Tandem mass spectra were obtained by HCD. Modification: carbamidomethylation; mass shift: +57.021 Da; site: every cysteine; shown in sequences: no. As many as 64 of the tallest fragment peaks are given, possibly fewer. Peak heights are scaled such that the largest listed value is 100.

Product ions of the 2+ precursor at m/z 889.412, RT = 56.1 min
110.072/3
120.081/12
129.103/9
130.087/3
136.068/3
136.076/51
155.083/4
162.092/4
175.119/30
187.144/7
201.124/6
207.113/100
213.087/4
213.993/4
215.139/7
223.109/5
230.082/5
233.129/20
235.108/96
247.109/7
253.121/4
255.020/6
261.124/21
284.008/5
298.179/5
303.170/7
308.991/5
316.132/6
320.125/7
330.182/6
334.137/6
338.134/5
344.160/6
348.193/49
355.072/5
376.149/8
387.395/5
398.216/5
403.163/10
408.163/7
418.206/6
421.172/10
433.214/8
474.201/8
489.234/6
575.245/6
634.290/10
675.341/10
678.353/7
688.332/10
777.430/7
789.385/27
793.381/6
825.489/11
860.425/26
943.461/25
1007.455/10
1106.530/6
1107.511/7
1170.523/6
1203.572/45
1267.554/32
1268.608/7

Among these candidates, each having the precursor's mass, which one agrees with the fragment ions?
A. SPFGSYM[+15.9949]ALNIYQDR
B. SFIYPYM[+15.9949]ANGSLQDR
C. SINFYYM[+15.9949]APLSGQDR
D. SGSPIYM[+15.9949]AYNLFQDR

Option B: SFIYPYM[+15.9949]ANGSLQDR. The b and y ions that match come to 2 for A, 10 for B, 4 for C and 3 for D.

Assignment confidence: confident, 99%
Interpreted peaks: 175.119 y1 | 418.206 y3 | 675.341 y6 | 789.385 y7 | 860.425 y8 | 1007.455 y9 | 1170.523 y10 | 634.290 y11²⁺ | 235.108 b2 | 348.193 b3 | 943.461 y9-CH4SO | 1106.530 y10-CH4SO | 1203.572 y11-CH4SO | 330.182 b3-H2O | 207.113 a2 | 201.124 internal SL | 233.129 internal YP-CO | 261.124 internal YP | 408.163 internal PYM[+15.9949] | 120.081 imm(F) | 136.076 imm(Y)